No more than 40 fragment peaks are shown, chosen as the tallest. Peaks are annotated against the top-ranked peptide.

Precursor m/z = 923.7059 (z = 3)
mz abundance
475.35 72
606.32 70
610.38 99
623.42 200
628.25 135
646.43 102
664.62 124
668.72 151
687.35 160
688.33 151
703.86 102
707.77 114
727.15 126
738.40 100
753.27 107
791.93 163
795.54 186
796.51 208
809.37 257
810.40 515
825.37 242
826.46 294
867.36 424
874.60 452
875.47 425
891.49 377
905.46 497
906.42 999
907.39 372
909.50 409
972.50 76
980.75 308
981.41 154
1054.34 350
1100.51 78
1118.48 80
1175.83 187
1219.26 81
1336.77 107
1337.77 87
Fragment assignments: no assignments
Peptide candidates: unassigned

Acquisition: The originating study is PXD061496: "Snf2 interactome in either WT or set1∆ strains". organism=Saccharomyces cerevisiae. Recorded for this sample: material: Snf2-GFP affinity purification; extract: GFP nanobody pull-down, in-gel trypsin digest. Cleavage enzyme: trypsin. For these measurements the instrument was Orbitrap Fusion. Fragment tolerance: 0.5 m/z.